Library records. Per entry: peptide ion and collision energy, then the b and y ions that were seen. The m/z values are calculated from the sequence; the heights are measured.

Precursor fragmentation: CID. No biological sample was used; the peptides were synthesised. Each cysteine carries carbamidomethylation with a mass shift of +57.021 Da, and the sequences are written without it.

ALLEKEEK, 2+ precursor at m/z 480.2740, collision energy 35
(147.113,40) y1
(185.128,240) b2
(276.155,380) y2
(298.213,80) b3
(388.213,1000) y6++
(405.198,90) y3
(407.221,30) b7++
(427.255,110) b4
(444.755,270) y7++
(533.293,240) y4
(555.350,80) b5
(662.336,450) y5
(684.393,650) b6
(775.420,860) y6
(813.435,160) b7
(888.504,20) y7

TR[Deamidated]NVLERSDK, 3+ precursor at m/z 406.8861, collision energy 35
(147.113,20) y1
(253.140,20) y4++
(259.140,20) b2
(317.661,20) y5++
(373.183,10) b3
(374.203,70) y6++
(423.738,100) y7++
(472.251,60) b4
(480.759,1000) y8++
(536.773,50) b9++
(559.302,50) y9++
(747.400,20) y6

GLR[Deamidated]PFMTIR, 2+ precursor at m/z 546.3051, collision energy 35
(171.113,70) b2
(175.119,10) y1
(288.203,10) y2
(328.198,220) b3
(382.710,30) y6++
(389.251,30) y3
(425.251,10) b4
(461.252,320) y7++
(517.794,50) y8++
(520.291,20) y4
(572.319,10) b5
(667.360,10) y5
(703.360,20) b6
(764.412,1000) y6
(921.497,20) y7

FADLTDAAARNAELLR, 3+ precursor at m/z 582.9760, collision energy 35
(219.113,80) b2
(334.140,80) b3
(401.287,10) y3
(436.259,10) y7++
(447.224,50) b4
(471.778,30) y8++
(507.296,40) y9++
(516.759,30) b10++
(530.330,40) y4
(542.815,50) y10++
(548.271,40) b5
(573.781,130) b11++
(600.328,110) y11++
(601.367,40) y5
(609.299,10) b12++
(650.852,340) y12++
(673.820,20) b13++
(707.394,160) y13++
(715.410,30) y6
(730.362,20) b14++
(764.908,1000) y14++
(800.426,100) y15++
(805.373,10) b8

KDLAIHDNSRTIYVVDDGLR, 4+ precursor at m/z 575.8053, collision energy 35
(175.119,20) y1
(226.803,20) b6+++
(244.129,20) b2
(288.203,40) y2
(337.677,80) y6++
(339.700,40) b6++
(345.224,400) y3
(357.213,40) b3
(387.211,20) y7++
(397.214,40) b7++
(417.886,30) b11+++
(428.250,20) b4
(436.242,10) y11+++
(454.235,70) b8++
(455.581,50) b12+++
(460.251,320) y4
(465.253,10) y12+++
(468.743,40) y8++
(497.751,40) b9++
(503.267,20) y13+++
(509.935,300) b13+++
(525.285,20) y9++
(541.334,60) b5
(542.958,410) b14+++
(587.296,110) y15+++
(614.323,150) b16+++
(624.990,50) y16+++
(626.326,20) b11++
(648.669,80) y17+++
(652.666,110) b17+++
(653.859,40) y11++
(671.673,210) b18+++
(674.347,350) y6
(678.393,30) b6
(682.868,120) b12++
(686.364,230) y18+++
(697.375,30) y12++
(709.367,50) b19+++
(724.706,1000) y19+++
(754.397,150) y13++
(764.399,360) b13++
(773.415,70) y7
(811.910,240) y14++
(813.934,520) b14++
(863.468,40) b15++
(880.440,70) y15++
(936.479,40) y8
(972.500,10) y17++
(1007.005,10) b18++

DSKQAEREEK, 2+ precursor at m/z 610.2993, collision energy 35
(203.066,20) b2
(276.155,140) y2
(405.198,20) y3
(408.204,20) b7++
(445.222,50) y7++
(459.220,100) b4
(472.725,10) b8++
(509.270,130) y8++
(530.257,70) b5
(537.247,270) b9++
(552.786,1000) y9++
(561.299,150) y4
(659.299,20) b6
(690.342,120) y5
(761.379,280) y6
(815.401,30) b7
(889.437,250) y7
(944.443,230) b8
(1017.532,20) y8
(1073.486,170) b9

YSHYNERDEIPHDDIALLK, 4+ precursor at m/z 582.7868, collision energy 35
(251.103,40) b2
(260.197,30) y2
(373.281,10) y3
(388.162,40) b3
(421.903,30) y11+++
(444.318,30) y4
(460.245,10) y12+++
(462.761,40) y8++
(475.709,30) b7++
(511.287,200) y9++
(512.279,90) y13+++
(514.564,160) b12+++
(533.223,100) b8++
(551.225,20) b4
(552.906,170) b13+++
(555.293,30) y14+++
(557.402,80) y5
(567.830,120) y10++
(591.248,140) b14+++
(593.307,40) y15+++
(597.744,90) b9++
(628.943,150) b15+++
(632.351,40) y11++
(647.662,600) y16+++
(652.622,420) b16+++
(654.286,210) b10++
(672.429,90) y6
(689.864,100) y12++
(693.348,1000) y17+++
(702.813,110) b11++
(722.359,420) y18+++
(728.012,30) b18+++
(771.342,10) b12++
(787.456,240) y7
(794.310,10) b6
(886.369,20) b14++
(889.458,20) y15++
(924.515,30) y8
(942.911,40) b15++
(970.989,20) y16++
(978.430,230) b16++
(1021.568,40) y9
(1034.972,170) b17++
(1307.565,20) b10